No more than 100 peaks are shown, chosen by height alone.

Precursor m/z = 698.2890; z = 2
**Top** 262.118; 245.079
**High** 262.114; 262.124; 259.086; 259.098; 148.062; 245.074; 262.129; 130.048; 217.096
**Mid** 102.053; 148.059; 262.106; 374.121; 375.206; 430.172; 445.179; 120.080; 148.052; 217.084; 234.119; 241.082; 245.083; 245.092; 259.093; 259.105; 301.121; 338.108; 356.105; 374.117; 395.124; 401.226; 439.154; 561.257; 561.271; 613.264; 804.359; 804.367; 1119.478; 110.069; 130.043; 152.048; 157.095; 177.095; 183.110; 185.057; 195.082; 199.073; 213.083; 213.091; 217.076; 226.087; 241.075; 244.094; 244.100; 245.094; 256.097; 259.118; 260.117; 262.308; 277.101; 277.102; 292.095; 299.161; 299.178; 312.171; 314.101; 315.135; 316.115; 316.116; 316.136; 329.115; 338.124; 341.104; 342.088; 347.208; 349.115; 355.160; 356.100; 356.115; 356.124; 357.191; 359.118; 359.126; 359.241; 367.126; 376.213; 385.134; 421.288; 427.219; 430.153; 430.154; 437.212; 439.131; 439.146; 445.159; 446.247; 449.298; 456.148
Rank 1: FNIADNEAEDEE
Confidence: 99%
Runners-up: none found
PTMs: none
Chemical formula: C57H82N14O27
Calculated mass: 1394.5474 Da
Intensity explained: 25%
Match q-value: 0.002
Source protein: Large ribosomal subunit protein eL22 (CHLRE_07g357850v5, A8JI94)
Observed mass: 1394.563 Da
Peaks accounted for: 120.08 (imm(F)), 130.05 (y1-H2O), 148.06 (y1), 234.12 (a2), 245.09 (b2-NH3), 259.09 (y2-H2O), 262.12 (b2), 277.10 (y2), 315.14 (int(NEA)), 316.12 (int(AED)), 347.21 (a3), 357.19 (b3-H2O), 359.13 (int(DNE)), 374.12 (y3-H2O), 375.21 (b3), 376.21 (b3+i), 445.16 (int(EAED)), 446.25 (b4), 561.27 (b5), 804.36 (b7), 1119.48 (b10)

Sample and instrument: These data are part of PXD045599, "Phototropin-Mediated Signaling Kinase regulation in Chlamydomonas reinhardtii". Sampled organism(s): Chlamydomonas reinhardtii. The protease used was trypsin. Data acquired on TripleTOF 5600.